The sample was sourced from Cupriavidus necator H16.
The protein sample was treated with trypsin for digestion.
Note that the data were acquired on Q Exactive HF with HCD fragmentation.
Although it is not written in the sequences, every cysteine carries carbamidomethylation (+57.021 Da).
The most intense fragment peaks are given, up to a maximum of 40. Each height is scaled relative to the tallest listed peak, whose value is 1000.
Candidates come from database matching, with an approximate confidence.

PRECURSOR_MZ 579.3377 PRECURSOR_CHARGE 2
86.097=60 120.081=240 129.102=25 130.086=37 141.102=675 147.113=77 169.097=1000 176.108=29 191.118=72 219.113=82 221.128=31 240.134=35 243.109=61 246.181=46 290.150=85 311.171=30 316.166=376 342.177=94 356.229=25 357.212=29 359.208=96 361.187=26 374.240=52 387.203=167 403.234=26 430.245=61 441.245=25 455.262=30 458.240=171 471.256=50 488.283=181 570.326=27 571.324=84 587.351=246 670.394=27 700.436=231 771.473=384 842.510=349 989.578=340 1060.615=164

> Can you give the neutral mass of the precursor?
1156.661 Da, i.e. (m/z − 1.00728) × 2.

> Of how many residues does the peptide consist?
It contains 11 residues.

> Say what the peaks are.
86.097: immonium L/I
120.081: immonium F
129.102: y1-H2O
130.086: y1-NH3
141.102: a2
147.113: y1
169.097: b2
191.118: internal AF-CO
219.113: internal AF
243.109: internal NQ
246.181: y2
290.150: internal AFA
316.166: b3
342.177: internal VNQ
356.229: y3-H2O
357.212: y3-NH3
359.208: a4
361.187: internal AFAA
374.240: y3
387.203: b4
403.234: internal FAAI
430.245: a5
441.245: internal VNQV
455.262: internal IVNQ
458.240: b5
471.256: y4-NH3
488.283: y4
571.324: b6
587.351: y5
670.394: b7
700.436: y6
771.473: y7
842.510: y8
989.578: y9
1060.615: y10

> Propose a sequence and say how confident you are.
PAFAAIVNQVK (99%)

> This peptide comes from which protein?
Large ribosomal subunit protein bL20 (rplT, Q0KBZ0), residues 104 to 114.

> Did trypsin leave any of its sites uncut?
No site was missed.